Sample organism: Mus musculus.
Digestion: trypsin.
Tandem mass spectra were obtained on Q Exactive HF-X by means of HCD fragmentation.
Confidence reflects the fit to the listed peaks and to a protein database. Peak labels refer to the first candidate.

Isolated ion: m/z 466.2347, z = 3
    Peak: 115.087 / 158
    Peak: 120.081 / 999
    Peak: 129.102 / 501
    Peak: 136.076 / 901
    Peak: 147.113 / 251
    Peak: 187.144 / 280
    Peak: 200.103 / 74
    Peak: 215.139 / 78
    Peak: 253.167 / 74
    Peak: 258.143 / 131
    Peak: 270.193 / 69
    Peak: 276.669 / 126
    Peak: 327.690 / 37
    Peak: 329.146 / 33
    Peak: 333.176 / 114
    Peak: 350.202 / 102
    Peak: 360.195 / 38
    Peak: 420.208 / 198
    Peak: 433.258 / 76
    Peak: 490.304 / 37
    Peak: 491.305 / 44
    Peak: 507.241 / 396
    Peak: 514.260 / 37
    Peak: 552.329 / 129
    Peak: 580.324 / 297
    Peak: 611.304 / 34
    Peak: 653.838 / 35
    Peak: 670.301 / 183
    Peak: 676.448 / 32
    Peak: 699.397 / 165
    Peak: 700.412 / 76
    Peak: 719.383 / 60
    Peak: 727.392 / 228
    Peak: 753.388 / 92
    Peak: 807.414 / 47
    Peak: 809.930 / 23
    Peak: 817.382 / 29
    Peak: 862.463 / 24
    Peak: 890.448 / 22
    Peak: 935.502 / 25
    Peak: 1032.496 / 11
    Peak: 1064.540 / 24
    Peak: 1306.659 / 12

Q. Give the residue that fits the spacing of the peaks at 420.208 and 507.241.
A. The interval measures 87.033 and matches serine (S), residue mass 87.032.

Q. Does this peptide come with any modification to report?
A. None.

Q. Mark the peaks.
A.
| m/z | ion |
|---|---|
| 147.113 | y1+ +K |
| 333.176 | y3+ +GE |
| 420.208 | y4+ +S |
| 507.241 | y5+ +S |
| 670.301 | y6+ +Y |
| 817.382 | y7+ +F |
| 270.193 | b2+ +LR |
| 433.258 | b3+ +Y |
| 580.324 | b4+ +F |
| 727.392 | b5+ +F |
| 890.448 | b6+ +Y |
| 129.102 | y1-H2O+ |
| 258.143 | y2-H2O+ |
| 253.167 | b2-NH3+ |
| 552.329 | a4+ |
| 699.397 | a5+ |
| 862.463 | a6+ |
| 120.081 | F immonium |
| 136.076 | Y immonium |

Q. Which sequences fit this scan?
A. LRYFFYSSGEK
ID confidence: secure

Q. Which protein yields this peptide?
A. Glycogen synthase kinase-3 alpha (Gsk3a, Q2NL51), residues 175 to 185; the same sequence is also encoded elsewhere (other genes: 1).